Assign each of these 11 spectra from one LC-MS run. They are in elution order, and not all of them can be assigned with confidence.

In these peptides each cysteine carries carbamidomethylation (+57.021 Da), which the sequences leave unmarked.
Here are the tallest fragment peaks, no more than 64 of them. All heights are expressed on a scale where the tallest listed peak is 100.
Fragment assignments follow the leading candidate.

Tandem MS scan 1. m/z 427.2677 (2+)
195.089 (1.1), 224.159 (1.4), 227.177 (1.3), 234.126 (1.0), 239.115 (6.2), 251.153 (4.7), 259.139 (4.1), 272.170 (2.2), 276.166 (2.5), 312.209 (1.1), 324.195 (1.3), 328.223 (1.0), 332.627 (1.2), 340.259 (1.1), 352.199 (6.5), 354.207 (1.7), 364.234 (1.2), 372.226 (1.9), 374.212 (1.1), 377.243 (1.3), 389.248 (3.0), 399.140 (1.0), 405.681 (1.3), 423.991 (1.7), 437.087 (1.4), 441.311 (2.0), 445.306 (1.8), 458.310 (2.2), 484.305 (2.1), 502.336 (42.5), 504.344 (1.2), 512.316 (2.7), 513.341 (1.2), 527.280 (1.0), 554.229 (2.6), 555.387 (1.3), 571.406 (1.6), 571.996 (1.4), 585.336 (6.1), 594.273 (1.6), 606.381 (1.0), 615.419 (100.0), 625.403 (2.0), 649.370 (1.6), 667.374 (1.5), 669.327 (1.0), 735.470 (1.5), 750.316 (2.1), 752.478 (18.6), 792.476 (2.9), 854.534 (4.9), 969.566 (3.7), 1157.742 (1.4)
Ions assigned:
- 276.166: y2 +TR
- 389.248: y3 +I
- 502.336: y4 +I
- 615.419: y5 +I
- 752.478: y6 +H
- 239.115: b2 +TH
- 352.199: b3 +I
- 259.139: y2-NH3
- 372.226: y3-NH3
- 227.177: int II
- 328.223: int IIT
- 340.259: int III
- 364.234: int HII
Candidate: THIIITR
Assignment confidence: 99%
Taxon: Flavobacterium johnsoniae
Stretches of unproven order: T6-R7

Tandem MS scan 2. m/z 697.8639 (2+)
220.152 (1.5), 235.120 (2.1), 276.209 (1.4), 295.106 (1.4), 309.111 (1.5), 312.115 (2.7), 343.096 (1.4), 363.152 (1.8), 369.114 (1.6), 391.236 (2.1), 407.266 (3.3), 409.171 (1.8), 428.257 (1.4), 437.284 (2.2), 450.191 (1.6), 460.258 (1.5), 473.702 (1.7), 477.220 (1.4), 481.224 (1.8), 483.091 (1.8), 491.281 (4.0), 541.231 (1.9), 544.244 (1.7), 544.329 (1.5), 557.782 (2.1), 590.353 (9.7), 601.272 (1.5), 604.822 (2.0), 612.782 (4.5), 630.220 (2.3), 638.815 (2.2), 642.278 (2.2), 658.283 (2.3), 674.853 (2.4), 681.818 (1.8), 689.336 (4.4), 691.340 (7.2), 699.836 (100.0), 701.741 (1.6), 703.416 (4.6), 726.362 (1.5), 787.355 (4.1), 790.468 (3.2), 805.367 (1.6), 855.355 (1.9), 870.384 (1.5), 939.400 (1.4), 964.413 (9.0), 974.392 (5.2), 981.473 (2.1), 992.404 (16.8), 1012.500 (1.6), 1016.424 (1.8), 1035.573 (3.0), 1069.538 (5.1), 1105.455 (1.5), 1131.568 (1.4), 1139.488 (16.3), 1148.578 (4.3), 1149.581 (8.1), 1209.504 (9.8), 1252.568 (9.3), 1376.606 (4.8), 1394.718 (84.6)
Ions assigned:
- 491.281: y4
- 590.353: y5 +V
- 790.468: y7 +SI
- 460.258: y8 2+ +E
- 1148.578: y10 +DN
- 805.367: b7
- 787.355: b7-H2O
- 1394.718: precursor
Candidate: FVDNESIVTDKK
Assignment confidence: 90%
Taxon: Flavobacterium johnsoniae
Stretches of unproven order: F1-V2, D3-N4, S6-I7, T9-K12

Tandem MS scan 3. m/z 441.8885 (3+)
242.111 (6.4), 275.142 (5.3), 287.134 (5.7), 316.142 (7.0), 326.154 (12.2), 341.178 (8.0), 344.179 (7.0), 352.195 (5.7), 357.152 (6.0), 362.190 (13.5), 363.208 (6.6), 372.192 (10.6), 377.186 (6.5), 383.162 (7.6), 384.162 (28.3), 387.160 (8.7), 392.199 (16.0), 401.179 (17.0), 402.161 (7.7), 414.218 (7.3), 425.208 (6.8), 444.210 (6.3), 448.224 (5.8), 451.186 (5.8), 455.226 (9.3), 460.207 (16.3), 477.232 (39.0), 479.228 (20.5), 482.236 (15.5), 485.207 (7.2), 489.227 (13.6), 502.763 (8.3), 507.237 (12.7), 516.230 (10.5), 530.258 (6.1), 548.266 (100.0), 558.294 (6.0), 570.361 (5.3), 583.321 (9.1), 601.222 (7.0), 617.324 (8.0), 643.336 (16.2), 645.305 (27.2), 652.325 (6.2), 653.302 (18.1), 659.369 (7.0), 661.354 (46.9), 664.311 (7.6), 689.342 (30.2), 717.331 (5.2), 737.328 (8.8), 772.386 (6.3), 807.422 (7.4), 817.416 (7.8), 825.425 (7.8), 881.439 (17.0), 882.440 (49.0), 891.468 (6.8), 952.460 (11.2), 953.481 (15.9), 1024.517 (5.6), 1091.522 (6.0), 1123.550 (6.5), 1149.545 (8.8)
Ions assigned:
- 477.232: y4
- 548.266: y5 +A
- 661.354: y6 +I
- 881.439: y8 +GY
- 952.460: y9 +A
- 372.192: b5
- 460.207: y4-NH3
- 530.258: y5-H2O
- 643.336: y6-H2O
- 1149.545: y12-H2O
- 425.208: b6-H2O
- 482.236: b7-H2O
- 645.305: b8-H2O
- 287.134: int SGAA
- 402.161: int ADNT
Candidate: GVSGAAGYIADNTK
Assignment confidence: 90%
Taxon: Flavobacterium johnsoniae
Stretches of unproven order: G1-A5, G7-Y8, D11-K14

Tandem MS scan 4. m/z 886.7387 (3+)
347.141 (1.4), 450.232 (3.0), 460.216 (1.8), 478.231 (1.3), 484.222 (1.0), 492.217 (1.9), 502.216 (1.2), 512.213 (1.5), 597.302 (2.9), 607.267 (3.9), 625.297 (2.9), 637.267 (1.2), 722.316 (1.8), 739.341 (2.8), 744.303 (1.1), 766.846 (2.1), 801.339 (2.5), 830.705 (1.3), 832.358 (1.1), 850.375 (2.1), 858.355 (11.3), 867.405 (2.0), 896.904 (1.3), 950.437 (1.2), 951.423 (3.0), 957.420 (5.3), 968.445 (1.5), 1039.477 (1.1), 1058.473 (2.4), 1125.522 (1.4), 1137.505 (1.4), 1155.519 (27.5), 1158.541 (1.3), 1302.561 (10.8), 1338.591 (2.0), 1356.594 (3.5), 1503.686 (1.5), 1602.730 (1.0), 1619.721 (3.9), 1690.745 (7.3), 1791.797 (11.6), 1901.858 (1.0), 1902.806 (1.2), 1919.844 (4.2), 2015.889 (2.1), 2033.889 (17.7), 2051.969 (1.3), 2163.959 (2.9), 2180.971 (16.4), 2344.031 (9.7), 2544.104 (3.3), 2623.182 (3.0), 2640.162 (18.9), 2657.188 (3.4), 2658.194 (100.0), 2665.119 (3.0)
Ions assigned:
- 492.217: y4
- 744.303: y6 +HD
- 801.339: y7 +G
- 858.355: y8 +G
- 957.420: y9 +V
- 1058.473: y10 +T
- 1155.519: y11 +P
- 766.846: y14 2+ +TEF
- 1619.721: y15 +S
- 1690.745: y16 +A
- 1791.797: y17 +T
- 1919.844: y18 +Q
- 2033.889: y19 +N
- 2180.971: y20 +F
- 2344.031: y21 +Y
- 478.231: b5
- 625.297: b6 +F
- 739.341: b7 +N
- 867.405: b8 +Q
- 968.445: b9 +T
- 1039.477: b10 +A
- 1356.594: b13 +STE
- 1503.686: b14 +F
- 2051.969: b20
- 1137.505: y11-H2O
- 1901.858: y18-H2O
- 1902.806: y18-NH3
- 2015.889: y19-H2O
- 2163.959: y20-NH3
- 460.216: b5-H2O
- 722.316: b7-NH3
- 850.375: b8-NH3
- 950.437: b9-H2O
- 951.423: b9-NH3
- 1338.591: b13-H2O
- 450.232: a5
- 597.302: a6
- 2658.194: precursor
- 512.213: int SYFN
Candidate: LGGSYFNQTASTEFPTVGGHDAMDR
Assignment confidence: 99%
Taxon: Flavobacterium johnsoniae
Stretches of unproven order: L1-S4, T12-E13, A22-R25

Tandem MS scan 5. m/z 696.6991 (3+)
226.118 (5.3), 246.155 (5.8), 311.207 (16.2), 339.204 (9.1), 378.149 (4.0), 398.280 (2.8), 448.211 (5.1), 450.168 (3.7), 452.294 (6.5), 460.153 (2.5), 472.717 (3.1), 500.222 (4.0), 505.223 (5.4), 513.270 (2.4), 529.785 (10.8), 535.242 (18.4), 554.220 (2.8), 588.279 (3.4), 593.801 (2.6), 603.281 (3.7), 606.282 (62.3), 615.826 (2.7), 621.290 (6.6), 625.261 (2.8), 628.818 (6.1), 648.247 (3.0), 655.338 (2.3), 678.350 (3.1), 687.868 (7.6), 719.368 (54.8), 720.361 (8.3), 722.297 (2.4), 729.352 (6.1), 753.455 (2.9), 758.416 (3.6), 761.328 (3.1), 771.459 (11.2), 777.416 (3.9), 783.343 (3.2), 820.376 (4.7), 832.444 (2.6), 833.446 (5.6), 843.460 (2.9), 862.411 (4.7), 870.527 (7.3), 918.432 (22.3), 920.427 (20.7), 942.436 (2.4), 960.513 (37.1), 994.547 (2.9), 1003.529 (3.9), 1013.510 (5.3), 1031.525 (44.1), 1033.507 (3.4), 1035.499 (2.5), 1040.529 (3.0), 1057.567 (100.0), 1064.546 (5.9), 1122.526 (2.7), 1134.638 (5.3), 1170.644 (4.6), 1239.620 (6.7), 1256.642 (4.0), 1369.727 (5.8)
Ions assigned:
- 246.155: y2 +AR
- 448.211: y4 +SD
- 535.242: y5 +S
- 606.282: y6 +A
- 719.368: y7 +I
- 832.444: y8 +I
- 960.513: y10 +GA
- 1057.567: y11 +P
- 1170.644: y12 +I
- 918.432: b10
- 1031.525: b11 +I
- 1256.642: b14 +PGA
- 628.818: b14 2+
- 1369.727: b15 +I
- 777.416: b17 2+ +IA
- 588.279: y6-H2O
- 1040.529: y11-NH3
- 655.338: b7-H2O
- 1013.510: b11-H2O
- 1239.620: b14-NH3
- 226.118: int PGA
- 339.204: int IPGA
Candidate: GKVVDSSGMGIPGAIIASSDAR
Assignment confidence: 90%
Stretches of unproven order: G1-G10, G13-A14, S19-D20, A21-R22
Likely also present: QETYVPVTDLVK, charge 2, m/z 696.38; its peaks: b5 621.290, y7 771.459, y8 870.527, y10 1134.638

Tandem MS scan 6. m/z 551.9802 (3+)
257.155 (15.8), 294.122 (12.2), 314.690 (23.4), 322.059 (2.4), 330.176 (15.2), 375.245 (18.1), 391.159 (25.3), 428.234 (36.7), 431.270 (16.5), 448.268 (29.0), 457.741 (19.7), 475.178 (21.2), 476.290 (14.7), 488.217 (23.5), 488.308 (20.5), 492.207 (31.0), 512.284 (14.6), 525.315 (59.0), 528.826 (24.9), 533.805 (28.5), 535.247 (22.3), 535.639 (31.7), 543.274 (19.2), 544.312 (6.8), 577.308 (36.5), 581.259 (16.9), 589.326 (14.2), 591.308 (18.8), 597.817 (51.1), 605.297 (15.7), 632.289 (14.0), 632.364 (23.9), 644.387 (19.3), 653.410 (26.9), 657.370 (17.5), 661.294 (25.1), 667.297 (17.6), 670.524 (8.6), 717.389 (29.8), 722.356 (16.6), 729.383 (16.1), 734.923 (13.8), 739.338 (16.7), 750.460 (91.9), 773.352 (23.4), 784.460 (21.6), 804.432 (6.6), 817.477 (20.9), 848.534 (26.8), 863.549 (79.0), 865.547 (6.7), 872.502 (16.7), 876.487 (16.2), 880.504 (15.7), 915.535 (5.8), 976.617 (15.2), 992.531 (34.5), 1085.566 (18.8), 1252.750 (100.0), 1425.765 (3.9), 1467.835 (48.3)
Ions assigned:
- 525.315: y5
- 653.410: y6 +K
- 750.460: y7 +P
- 863.549: y8 +L
- 1252.750: y11 +FEI
- 1467.835: y13 +TN
- 391.159: int NFE
- 492.207: int TNFE
Candidate: SVTNFEILPKPPVGR
Assignment confidence: 99%
Stretches of unproven order: S1-V2, T3-N4, F5-I7, P11-R15

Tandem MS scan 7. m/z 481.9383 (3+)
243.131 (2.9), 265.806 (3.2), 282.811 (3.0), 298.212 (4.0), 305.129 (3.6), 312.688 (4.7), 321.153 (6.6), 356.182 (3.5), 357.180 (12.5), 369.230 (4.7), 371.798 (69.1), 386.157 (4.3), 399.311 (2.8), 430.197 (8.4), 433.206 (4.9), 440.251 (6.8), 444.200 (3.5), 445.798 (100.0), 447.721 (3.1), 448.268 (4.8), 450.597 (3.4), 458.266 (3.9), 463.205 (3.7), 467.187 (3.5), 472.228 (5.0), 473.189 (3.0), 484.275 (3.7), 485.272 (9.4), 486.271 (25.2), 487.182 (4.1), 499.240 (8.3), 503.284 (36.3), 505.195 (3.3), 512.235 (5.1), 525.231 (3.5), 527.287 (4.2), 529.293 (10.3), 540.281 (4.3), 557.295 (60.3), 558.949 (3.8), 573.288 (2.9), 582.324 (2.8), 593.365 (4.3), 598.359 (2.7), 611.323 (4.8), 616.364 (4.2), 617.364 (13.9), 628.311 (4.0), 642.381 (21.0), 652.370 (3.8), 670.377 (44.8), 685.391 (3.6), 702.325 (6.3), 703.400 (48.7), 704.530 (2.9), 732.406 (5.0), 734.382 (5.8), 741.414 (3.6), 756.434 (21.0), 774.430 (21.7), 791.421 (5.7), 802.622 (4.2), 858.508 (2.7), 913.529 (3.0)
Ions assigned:
- 503.284: y4
- 616.364: y5 +L
- 703.400: y6 +S
- 774.430: y7 +A
- 557.295: b5
- 670.377: b6 +I
- 741.414: b7 +A
- 485.272: y4-H2O
- 598.359: y5-H2O
- 685.391: y6-H2O
- 756.434: y7-H2O
- 652.370: b6-H2O
- 527.287: b10-NH3 2+
- 642.381: a6
- 357.180: int LEN
Candidate: KIEDAIASLENIK
Assignment confidence: 90%
Taxon: Flavobacterium johnsoniae
Stretches of unproven order: K1-A5, E10-K13

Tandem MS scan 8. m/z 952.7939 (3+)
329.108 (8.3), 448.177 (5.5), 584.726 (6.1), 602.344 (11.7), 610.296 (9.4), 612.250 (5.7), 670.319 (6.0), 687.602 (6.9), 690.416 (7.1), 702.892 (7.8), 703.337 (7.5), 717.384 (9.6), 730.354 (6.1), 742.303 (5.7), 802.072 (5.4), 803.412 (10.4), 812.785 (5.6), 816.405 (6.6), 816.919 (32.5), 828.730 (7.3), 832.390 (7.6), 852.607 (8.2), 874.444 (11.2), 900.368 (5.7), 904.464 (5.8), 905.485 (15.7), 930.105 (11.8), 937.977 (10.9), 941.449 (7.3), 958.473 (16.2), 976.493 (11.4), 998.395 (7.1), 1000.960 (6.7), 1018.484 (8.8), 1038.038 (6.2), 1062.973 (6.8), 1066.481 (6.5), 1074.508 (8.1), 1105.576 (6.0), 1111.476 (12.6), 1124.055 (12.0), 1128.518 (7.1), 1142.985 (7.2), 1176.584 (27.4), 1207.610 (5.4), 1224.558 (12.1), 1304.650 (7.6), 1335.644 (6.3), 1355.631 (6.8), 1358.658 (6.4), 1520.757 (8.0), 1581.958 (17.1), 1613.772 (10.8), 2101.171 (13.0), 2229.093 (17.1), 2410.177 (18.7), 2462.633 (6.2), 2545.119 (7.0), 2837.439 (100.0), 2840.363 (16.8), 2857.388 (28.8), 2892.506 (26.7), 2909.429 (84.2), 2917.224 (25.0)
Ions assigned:
- 602.344: y5
- 803.412: y7 +SN
- 904.464: y8 +T
- 1176.584: y11 +GNT
- 1304.650: y12 +Q
- 703.337: y13 2+ +T
- 816.919: y15 2+ +LN
- 448.177: b4
- 998.395: b9
- 1111.476: b10 +L
- 1224.558: b11 +I
- 2229.093: y21-NH3
Candidate: FDNAYGTNDLILNTQGNTTSNNEVLK
Assignment confidence: 90%
Taxon: Flavobacterium johnsoniae
Stretches of unproven order: F1-A4, Y5-D9, L12-N13, G16-T18, S20-N21, N22-K26

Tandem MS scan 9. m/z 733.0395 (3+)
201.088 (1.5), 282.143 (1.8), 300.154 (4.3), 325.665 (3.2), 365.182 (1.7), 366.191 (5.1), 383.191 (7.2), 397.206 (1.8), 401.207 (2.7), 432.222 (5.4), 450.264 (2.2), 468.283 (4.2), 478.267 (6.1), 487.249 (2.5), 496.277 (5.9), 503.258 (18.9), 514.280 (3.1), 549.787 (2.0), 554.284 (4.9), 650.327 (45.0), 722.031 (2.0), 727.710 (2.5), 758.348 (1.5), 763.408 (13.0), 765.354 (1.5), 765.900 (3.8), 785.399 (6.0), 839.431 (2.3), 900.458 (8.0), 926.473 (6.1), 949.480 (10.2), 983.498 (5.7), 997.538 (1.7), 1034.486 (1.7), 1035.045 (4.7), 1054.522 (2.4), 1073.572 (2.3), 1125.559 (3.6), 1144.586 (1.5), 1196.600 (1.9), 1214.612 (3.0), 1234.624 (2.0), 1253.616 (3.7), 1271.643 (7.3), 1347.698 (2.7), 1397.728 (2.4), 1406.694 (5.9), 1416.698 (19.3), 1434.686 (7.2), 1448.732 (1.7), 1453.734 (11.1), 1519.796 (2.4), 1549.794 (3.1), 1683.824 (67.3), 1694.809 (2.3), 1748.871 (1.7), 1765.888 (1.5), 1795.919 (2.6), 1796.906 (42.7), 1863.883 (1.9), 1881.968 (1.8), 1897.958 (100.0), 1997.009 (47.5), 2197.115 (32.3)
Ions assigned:
- 432.222: y4
- 503.258: y5 +A
- 650.327: y6 +F
- 325.665: y6 2+
- 763.408: y7 +L
- 926.473: y8 +Y
- 983.498: y9 +G
- 1054.522: y10 +A
- 785.399: y14 2+
- 1683.824: y15 +N
- 1796.906: y16 +I
- 1897.958: y17 +T
- 949.480: y17 2+
- 1997.009: y18 +V
- 201.088: b2 +EA
- 300.154: b3 +V
- 401.207: b4 +T
- 514.280: b5 +I
- 1214.612: b11
- 1271.643: b12 +G
- 1434.686: b13 +Y
- 1765.888: b16 +LFA
- 282.143: b3-H2O
- 383.191: b4-H2O
- 496.277: b5-H2O
- 1125.559: b10-H2O
- 1196.600: b11-H2O
- 1253.616: b12-H2O
- 1416.698: b13-H2O
- 839.431: b15-NH3 2+
- 1748.871: b16-NH3
- 2197.115: precursor
Candidate: EAVTINDRPFAGYLFAEAGR
Assignment confidence: 99%
Taxon: Flavobacterium johnsoniae
Stretches of unproven order: E1-A2, D7-F10, E17-R20

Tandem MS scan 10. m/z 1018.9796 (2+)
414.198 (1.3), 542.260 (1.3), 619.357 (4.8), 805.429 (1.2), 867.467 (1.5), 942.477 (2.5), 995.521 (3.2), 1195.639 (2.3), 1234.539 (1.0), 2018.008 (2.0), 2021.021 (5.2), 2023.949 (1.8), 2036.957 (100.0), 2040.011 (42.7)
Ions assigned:
- 619.357: y5
- 805.429: y7 +AD
- 942.477: y8 +H
- 2036.957: precursor
Candidate: LAEFDFEGWHADPYIAR
Assignment confidence: 60%

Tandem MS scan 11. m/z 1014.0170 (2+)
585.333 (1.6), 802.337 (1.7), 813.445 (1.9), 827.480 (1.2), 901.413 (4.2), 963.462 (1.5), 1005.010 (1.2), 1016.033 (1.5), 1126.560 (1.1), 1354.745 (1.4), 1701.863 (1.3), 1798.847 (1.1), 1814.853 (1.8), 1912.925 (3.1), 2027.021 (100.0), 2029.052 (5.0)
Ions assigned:
- 585.333: y4
- 813.445: y6 +LD
- 1354.745: y11
- 1814.853: y15
- 802.337: b7
- 901.413: b8 +V
- 1005.010: precursor-H2O 2+
Candidate: IVDTEDEVVDVLDKFYK
Assignment confidence: 90%
Stretches of unproven order: I1-V2, D3-D6, V9-V11, L12-D13, K14-K17

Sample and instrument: The sample comes from Flavobacterium johnsoniae. The proteins underwent trypsin digestion. The data come from timsTOF Pro.